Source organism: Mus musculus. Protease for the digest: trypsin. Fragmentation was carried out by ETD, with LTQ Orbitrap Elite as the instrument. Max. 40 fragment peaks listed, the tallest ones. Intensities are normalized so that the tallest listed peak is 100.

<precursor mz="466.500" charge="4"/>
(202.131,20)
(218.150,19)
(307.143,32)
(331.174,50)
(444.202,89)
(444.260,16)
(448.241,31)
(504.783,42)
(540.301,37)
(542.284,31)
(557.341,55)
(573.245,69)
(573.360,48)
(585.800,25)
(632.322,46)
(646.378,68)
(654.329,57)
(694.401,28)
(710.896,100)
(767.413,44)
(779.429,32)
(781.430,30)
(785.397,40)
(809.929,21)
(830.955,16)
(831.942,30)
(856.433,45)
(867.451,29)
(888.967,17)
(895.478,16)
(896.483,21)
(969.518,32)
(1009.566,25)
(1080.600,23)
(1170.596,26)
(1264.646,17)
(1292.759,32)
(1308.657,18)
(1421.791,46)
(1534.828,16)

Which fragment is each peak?
218.150 → y2
573.360 → y5
202.131 → z2
331.174 → z3
444.260 → z4
557.341 → z5
694.401 → z6
781.430 → z7
895.478 → z8
448.241 → z8 2+
504.783 → z9 2+
540.301 → z10 2+
646.378 → z12 2+
710.896 → z13 2+
779.429 → z14 2+
307.143 → c3
444.202 → c4
573.245 → c5
785.397 → c7
856.433 → c8
969.518 → c9
542.284 → c10 2+
1170.596 → c11
585.800 → c11 2+
654.329 → c12 2+
767.413 → c14 2+
831.942 → c15 2+
867.451 → c16 2+
896.483 → z8+H
1009.566 → z9+H
1080.600 → z10+H
1292.759 → z12+H
1421.791 → z13+H

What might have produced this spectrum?
AMSHEIVALNSHLLEAK (prob. 0.99)

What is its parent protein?
Brain-enriched guanylate kinase-associated protein (Begain, Q68EF6), residues 91 to 107.

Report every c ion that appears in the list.
c3, c4, c5, c7, c8, c9, c10, c11, c12, c14, c15 and c16.

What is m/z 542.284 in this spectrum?
Identity of m/z 542.284: c10 2+ - the first 10 residues (AMSHEIVALN), charge 2+.